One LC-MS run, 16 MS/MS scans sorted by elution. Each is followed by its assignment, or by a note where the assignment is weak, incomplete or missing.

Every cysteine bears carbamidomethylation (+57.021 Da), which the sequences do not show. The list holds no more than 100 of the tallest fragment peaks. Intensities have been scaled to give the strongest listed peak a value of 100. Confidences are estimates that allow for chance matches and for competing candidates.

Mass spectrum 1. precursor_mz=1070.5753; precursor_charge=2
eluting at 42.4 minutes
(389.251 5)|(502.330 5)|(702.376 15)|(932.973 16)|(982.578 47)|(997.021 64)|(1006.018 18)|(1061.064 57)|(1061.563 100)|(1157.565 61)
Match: GGGVTFAARPQDHSQKLNKK with an M+1 precursor 90%
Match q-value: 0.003
Taxon: Pseudomonas putida
Assigned peaks:
y3	389.251
y4	502.330
b18 2+	932.973
y8	982.578
b19 2+	997.021
p-H2O 2+	1061.064
p-NH3 2+	1061.563
b12	1157.565

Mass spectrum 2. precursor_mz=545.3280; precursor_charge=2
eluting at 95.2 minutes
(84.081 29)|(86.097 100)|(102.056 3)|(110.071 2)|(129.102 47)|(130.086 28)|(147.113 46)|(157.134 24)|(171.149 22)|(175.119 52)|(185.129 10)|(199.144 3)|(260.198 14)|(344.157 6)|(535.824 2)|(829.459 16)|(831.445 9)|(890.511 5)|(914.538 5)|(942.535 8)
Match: VVERFPTLK with an M+1 precursor 70%; else another sequence or form 30%
Assigned peaks:
immonium K-NH3	84.081
immonium L/I	86.097
immonium E	102.056
y1-H2O	129.102
y1-NH3	130.086
y1	147.113
a2	171.149
b2	199.144
y2	260.198
p-H2O 2+	535.824
b7	829.459
y7	890.511
b8	942.535

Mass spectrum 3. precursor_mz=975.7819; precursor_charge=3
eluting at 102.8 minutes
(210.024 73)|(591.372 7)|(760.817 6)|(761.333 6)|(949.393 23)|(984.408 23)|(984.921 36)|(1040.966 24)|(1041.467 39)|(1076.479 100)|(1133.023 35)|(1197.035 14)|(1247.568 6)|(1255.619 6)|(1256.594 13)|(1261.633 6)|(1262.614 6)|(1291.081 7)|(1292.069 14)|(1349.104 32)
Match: INDSTQIALAFNDHCTKGECKDTER with an M+2 precursor 85%; else another sequence or form 15%
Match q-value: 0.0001
Taxon: Pseudomonas putida
Assigned peaks:
y12 2+	760.817
y16 2+	984.408
y17 2+	1040.966
y17 2+ isotope	1041.467
y18 2+	1076.479
y19 2+	1133.023
y20 2+	1197.035
y21 2+	1247.568
y22 2+	1291.081

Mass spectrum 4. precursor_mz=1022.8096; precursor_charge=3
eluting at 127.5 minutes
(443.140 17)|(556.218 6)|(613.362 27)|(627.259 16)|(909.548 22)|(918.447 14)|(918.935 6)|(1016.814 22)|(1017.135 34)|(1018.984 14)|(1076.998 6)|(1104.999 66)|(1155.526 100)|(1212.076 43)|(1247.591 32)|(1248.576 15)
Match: QSEDLALTGN[+0.9840]SNSSSNSYGDEPKAPVLER 55%; else QSEDLALTGNSN[+0.9840]SSSNSYGDEPKAPVLER 15%; else QSEDLALTGNSNSSSN[+0.9840]SYGDEPKAPVLER 15%; else another sequence or form 15%
Taxon: Pseudomonas putida
Assigned peaks, taking the likeliest candidate:
b4-NH3	443.140
b5-NH3	556.218
y5	613.362
b6-NH3	627.259
y8	909.548
y17 2+	918.447
p-H2O 3+	1016.814
p-NH3 3+	1017.135
y19 2+	1018.984
y21 2+	1104.999
y22 2+	1155.526
y23 2+	1212.076
y24 2+	1247.591

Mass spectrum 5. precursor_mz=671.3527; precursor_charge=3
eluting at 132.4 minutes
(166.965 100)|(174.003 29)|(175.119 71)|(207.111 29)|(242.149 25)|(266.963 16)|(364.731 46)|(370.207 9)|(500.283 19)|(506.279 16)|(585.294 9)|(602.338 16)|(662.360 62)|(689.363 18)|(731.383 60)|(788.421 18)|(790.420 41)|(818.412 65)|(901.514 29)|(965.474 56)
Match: LQQPVGPSGDLQQGVMISR with an M+2 precursor 90%
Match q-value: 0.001
Taxon: Pseudomonas putida
Assigned peaks:
y1	175.119
b2	242.149
b3	370.207
y4	506.279
y6	662.360
y7	790.420

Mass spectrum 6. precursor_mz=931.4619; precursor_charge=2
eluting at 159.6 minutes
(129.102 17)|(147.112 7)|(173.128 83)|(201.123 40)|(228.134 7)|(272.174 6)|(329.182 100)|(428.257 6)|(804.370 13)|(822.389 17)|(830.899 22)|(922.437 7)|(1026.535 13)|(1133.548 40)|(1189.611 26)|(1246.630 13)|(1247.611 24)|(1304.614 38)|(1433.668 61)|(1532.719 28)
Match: SIQVEDYFARETFQK with an M+1 precursor 99%
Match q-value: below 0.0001
Taxon: Pseudomonas putida
Assigned peaks:
y1-H2O	129.102
y1	147.112
a2	173.128
b2	201.123
internal QV	228.134
b3	329.182
b4	428.257
y13-NH3 2+	822.389
y13 2+	830.899
p-NH3 2+	922.437
y8	1026.535
y9	1189.611
y10	1304.614
y11	1433.668
y12	1532.719

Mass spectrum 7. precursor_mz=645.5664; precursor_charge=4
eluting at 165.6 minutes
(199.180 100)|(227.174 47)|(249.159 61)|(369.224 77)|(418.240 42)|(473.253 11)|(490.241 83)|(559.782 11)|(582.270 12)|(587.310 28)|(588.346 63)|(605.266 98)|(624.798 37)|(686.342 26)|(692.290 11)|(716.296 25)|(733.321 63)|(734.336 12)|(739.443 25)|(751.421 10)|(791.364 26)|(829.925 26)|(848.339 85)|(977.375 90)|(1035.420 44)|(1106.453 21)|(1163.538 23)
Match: LLTGAELPEHQAEVIEDQDWER with an M+1 precursor 45%; else LLTADALPEHQAEVIEDQDWER with an M+1 precursor 15%; else another sequence or form 40%
Assigned peaks, taking the likeliest candidate:
a2	199.180
b2	227.174
y3	490.241
y4	605.266
b13-H2O 2+	686.342
y5-NH3	716.296
y5	733.321
y6	848.339

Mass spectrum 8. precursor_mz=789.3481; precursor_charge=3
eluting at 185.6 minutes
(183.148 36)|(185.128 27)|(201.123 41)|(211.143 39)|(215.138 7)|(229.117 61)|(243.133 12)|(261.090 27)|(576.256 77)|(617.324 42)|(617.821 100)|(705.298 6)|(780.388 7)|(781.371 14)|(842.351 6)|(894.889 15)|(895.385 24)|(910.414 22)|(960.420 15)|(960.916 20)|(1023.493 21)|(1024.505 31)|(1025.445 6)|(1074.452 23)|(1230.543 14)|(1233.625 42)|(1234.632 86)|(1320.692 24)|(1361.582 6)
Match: IAMEMADQLMGVTMHEPGCSR with an M+2 precursor 90%
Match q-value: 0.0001
Taxon: Pseudomonas putida
Assigned peaks:
b2	185.128
b5	576.256
y6	705.298
y7	842.351
b16 2+	894.889
b16 2+ isotope	895.385
y17 2+	960.420
y17 2+ isotope	960.916
y9	1074.452
y11	1230.543
y12	1361.582

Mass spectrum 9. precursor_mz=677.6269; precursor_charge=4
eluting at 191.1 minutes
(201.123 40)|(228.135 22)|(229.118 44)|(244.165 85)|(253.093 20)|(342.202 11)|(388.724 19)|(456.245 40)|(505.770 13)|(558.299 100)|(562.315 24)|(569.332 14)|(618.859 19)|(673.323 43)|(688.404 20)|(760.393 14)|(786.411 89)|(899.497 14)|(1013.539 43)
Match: HDGKKPIYALLQTLSNHTPYALPK with an M+2 precursor 90%
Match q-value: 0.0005
Taxon: Pseudomonas putida
Assigned peaks:
y2	244.165
b2	253.093
b7 2+	388.724
b9 2+	505.770
b10 2+	562.315
b11 2+	618.859
y6	688.404

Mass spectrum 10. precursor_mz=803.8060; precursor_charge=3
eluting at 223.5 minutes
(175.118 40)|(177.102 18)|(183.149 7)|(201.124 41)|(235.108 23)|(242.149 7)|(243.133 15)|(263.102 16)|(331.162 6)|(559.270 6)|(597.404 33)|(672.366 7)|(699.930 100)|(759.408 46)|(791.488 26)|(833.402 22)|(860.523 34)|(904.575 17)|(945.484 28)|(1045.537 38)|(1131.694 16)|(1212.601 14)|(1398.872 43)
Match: SGVSLDLQPLPAVQVLGHPVLLR with an M+1 precursor 90%
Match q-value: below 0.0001
Taxon: Pseudomonas putida
Assigned peaks:
y1	175.118
internal SL	201.124
internal LQ	242.149
b4	331.162
b6	559.270
y5	597.404
b7	672.366
y13 2+	699.930
y7	791.488
y16-NH3 2+	860.523
y8	904.575
y10	1131.694
y13	1398.872

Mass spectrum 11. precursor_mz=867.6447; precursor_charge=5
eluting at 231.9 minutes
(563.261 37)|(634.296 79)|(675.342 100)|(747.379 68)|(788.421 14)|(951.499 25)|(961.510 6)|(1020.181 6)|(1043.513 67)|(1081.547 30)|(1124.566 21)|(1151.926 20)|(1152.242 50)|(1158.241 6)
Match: ALERQPQAELAIALTHAQLQM[+15.9949]DRGESDAALETLLAMQER 25%; else ALERQPQAELAIALTHAQLQMDRGENDGALETLLAMQER with an M+3 precursor 15%; else ALERQPQAELAIALTHAQLQM[+15.9949]DRGETDGALETLLAMQER 10%; else another sequence or form 50%
Assigned peaks, taking the likeliest candidate:
y4	563.261
y5	634.296
y6	747.379
y8	961.510

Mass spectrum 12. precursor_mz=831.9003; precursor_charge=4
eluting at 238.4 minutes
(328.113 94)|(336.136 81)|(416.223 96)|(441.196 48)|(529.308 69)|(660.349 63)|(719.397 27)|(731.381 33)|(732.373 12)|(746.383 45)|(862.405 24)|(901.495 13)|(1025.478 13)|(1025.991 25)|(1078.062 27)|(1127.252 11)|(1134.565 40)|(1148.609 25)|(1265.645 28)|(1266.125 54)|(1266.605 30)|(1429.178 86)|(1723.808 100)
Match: none found

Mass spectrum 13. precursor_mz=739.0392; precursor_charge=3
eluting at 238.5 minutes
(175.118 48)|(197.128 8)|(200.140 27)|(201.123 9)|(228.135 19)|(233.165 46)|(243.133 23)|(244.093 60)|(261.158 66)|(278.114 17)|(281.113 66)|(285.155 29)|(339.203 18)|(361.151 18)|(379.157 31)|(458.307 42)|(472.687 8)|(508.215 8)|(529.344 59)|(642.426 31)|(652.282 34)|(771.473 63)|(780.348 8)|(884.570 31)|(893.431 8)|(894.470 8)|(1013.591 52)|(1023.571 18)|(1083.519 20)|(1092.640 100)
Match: QNQDASDNAGSLELEIAALVR with an M+1 precursor 90%
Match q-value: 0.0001
Taxon: Pseudomonas putida
Assigned peaks:
y1	175.118
y4	458.307
y5	529.344
y6	642.426
y7	771.473
y9	1013.591

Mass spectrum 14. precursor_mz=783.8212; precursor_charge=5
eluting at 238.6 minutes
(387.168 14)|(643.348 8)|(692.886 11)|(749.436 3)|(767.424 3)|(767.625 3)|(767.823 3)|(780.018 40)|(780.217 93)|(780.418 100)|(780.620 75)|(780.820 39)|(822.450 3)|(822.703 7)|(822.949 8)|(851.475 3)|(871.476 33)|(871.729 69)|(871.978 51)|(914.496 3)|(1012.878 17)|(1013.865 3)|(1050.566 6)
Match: QM[+15.9949]GVPVHINIEEIRKPELDAMLVAQSVAQQLERR with an M+1 precursor 35%; else QMGVPVHINIEEIRKPELDAM[+15.9949]LVAQSVAQQLERR with an M+1 precursor 25%; else another sequence or form 40%
Assigned peaks, taking the likeliest candidate:
y11 2+	643.348
y12 2+	692.886
p-H2O 5+	780.018
p-NH3 5+	780.217
p-NH3 5+ isotope	780.418
p-NH3 5+ 2nd isotope	780.620
p-NH3 5+ 3rd isotope	780.820
b15-H2O 2+	871.978
y26 3+	1012.878
b18 2+	1050.566

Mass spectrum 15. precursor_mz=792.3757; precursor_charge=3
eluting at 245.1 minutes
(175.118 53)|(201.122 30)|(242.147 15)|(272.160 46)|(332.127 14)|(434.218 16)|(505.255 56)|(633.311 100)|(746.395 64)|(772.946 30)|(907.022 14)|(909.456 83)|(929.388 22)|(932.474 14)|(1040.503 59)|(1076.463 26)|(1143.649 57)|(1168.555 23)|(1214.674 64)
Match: LDEQEQADFLQM[+15.9949]YLQAMQR with an M+2 precursor 90%
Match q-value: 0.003
Taxon: Pseudomonas putida
Assigned peaks:
y1	175.118
a2	201.122
internal LQ	242.147
y3	434.218
y4	505.255
y5	633.311
y6	746.395
y7	909.456
b8	929.388
b9	1076.463

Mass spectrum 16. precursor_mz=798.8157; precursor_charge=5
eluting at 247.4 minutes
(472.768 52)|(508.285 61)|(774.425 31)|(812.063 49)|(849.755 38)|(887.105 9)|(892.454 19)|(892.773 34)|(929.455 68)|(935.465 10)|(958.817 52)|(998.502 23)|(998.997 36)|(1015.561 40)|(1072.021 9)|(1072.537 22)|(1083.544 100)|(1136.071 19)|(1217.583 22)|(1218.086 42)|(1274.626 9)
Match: QAHQPVILGAVAQQLYQAMSLRGEGGKDFSAIVEGYR with an M+2 precursor 85%; else another sequence or form 15%
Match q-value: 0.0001
Taxon: Pseudomonas putida
Assigned peaks:
b9 2+	472.768
b10 2+	508.285
b7	774.425
y22 3+	812.063
y23 3+	849.755
y24 3+	892.454
y26 3+	958.817
b10	1015.561
y20 2+	1072.021
y21 2+	1136.071
y22 2+	1217.583
y22 2+ isotope	1218.086

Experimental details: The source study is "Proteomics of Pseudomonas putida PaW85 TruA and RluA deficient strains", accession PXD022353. Origin (species): Pseudomonas putida KT2440. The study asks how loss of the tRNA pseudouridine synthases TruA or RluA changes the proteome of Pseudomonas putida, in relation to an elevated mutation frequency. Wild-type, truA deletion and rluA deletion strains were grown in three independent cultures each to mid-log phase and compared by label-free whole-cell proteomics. The sample: strain: PaW85 (KT2440 isogenic); material: whole cells; genotype: wild type; medium: M9 glucose + casamino acids; time: mid-log phase. Protease for the digest: trypsin. Spectra were acquired on LTQ Orbitrap XL.